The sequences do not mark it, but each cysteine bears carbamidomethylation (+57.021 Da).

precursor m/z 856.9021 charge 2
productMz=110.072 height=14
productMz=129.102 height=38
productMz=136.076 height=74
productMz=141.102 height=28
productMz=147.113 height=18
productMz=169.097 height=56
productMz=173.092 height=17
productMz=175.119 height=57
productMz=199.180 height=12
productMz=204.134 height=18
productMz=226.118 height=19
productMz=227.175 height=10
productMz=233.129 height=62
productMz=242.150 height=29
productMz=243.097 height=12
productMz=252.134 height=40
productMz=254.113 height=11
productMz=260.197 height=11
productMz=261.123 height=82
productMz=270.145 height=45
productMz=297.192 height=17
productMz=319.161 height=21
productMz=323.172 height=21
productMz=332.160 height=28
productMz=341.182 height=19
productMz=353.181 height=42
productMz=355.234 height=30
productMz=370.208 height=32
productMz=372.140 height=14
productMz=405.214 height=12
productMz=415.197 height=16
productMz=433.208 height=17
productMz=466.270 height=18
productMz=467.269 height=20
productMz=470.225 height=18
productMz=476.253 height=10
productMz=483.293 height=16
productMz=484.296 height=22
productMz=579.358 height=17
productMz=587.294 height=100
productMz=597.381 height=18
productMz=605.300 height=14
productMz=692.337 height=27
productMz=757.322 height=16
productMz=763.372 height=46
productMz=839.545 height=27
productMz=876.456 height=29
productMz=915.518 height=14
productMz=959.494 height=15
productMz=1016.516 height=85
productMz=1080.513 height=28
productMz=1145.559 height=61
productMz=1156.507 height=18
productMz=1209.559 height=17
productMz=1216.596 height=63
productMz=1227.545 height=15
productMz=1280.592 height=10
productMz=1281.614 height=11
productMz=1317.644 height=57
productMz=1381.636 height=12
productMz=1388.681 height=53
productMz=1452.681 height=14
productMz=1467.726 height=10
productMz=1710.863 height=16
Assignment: YPATAEGM[Oxidation]IASW[Oxidation]VER (likely, 70%)
Assignments: 136.08 [imm Y], 175.12 [y1], 233.13 [a2], 252.13 [internal-PAT-H2O], 261.12 [b2], 270.15 [internal-PAT], 332.16 [b3], 341.18 [internal-PATA], 405.21 [a4], 415.20 [b4-H2O], 433.21 [b4], 470.23 [internal-PATAE], 587.29 [y4-H2O], 605.30 [y4], 692.34 [y5], 763.37 [y6], 876.46 [y7], 959.49 [y8-CH4SO], 1016.52 [y9-CH4SO], 1080.51 [y9], 1145.56 [y10-CH4SO], 1209.56 [y10], 1216.60 [y11-CH4SO], 1280.59 [y11], 1317.64 [y12-CH4SO], 1381.64 [y12], 1388.68 [y13-CH4SO], 1452.68 [y13]

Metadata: Organisms in this study: Spodoptera frugiperda and Trichoplusia ni. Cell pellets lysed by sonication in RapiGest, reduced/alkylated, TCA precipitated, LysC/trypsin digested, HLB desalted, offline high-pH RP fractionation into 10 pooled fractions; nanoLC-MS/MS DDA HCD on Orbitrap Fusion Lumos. Recorded for this sample: strain: Sf21; material: cells; extract: tryptic peptides, high pH reversed-phase prefractionated; method: MaxQuant Andromeda peak list, HCD FTMS. Cleavage enzyme: trypsin. Fragment m/z values are singly charged equivalents where a charge could be assigned, and as recorded otherwise.